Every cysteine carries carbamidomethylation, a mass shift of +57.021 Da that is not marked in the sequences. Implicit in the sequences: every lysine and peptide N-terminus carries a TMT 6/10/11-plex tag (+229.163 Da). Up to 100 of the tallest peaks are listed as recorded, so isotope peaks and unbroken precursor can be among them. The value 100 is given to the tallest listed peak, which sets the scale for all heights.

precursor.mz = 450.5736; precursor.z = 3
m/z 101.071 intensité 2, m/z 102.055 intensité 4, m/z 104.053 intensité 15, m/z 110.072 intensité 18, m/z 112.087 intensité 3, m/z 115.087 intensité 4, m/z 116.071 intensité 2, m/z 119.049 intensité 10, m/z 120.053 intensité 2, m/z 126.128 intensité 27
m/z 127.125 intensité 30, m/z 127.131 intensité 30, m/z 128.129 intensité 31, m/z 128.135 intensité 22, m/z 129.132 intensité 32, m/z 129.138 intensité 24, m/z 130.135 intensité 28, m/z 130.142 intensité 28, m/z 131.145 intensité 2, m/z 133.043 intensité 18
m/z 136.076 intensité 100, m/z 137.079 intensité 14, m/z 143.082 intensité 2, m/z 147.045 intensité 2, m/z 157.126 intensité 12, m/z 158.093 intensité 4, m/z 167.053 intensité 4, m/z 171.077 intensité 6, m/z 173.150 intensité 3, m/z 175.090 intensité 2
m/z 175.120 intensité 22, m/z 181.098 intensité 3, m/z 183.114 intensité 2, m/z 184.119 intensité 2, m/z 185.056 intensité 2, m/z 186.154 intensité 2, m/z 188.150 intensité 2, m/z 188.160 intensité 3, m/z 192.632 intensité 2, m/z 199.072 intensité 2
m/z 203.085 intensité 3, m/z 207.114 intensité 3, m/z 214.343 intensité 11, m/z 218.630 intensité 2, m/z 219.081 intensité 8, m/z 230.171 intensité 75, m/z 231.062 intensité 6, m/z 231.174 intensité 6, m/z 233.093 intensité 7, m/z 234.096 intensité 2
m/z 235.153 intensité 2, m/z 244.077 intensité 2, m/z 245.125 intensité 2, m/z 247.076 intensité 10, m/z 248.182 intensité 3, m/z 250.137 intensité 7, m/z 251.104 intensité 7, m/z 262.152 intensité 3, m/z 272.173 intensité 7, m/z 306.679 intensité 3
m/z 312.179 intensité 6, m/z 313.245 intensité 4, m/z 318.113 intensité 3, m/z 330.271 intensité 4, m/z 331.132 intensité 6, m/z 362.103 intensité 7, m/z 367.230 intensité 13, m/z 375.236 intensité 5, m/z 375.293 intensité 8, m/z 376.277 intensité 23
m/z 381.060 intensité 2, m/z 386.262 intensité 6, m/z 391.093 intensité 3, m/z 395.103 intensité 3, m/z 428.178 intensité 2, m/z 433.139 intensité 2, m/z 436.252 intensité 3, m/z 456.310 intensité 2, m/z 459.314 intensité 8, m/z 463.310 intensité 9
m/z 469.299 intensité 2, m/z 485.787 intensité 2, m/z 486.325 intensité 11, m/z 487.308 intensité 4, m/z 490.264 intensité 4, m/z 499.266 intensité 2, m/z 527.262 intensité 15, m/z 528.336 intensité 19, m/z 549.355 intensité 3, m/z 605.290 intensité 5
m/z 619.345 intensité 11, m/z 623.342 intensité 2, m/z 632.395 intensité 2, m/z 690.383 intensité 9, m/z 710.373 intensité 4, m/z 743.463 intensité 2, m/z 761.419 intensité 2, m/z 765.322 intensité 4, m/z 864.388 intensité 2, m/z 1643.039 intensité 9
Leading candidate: HCLSCSK (prob. 0.90)
Mods: only the fixed ones
Formula: C50[13C]8H98N14[15N]2O16S2
Error: -0.6 ppm
Bond coverage: 6 of 6
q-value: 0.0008
Source protein: Tumor necrosis factor receptor superfamily member 1A (TNFRSF1A, P19438)
Residues: 98-104
Observed mass: 1348.699 Da
Order not shown by the fragments: none
Assigned peaks:
- tag ion, 230.171
- reporter, 129.132
- reporter, 128.129
- reporter, 127.131
- reporter, 127.125
- reporter, 130.135
- reporter, 130.142
- reporter, 126.128
- reporter, 129.138
- y1, 376.277
- reporter, 128.135
- C(cam) immonium, 133.043
- H immonium, 110.072
- b2, 527.262
- b1, 367.230
- y2, 463.310
- tag ion M+1, 231.174
- y4, 710.373
- a2, 499.266
- b1²⁺, 184.119
- y3, 623.342
- reporter, 131.145

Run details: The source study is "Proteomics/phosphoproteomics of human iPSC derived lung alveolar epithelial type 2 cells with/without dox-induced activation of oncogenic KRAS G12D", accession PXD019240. Sample source (organism): Homo sapiens. Sample conditions: strain: iPSC line with NKX2-1 GFP and SFTPC tdTomato reporters; material: iPSC-derived alveolar epithelial type 2 cells; genotype: doxycycline-inducible KRAS G12D in AAVS1; extract: whole proteome; tmt mix: doxycycline vs vehicle. Proteins were cut into peptides with trypsin. The peptides were measured on Q Exactive HF-X. The software merged each recognised isotope cluster into one peak at charge 1.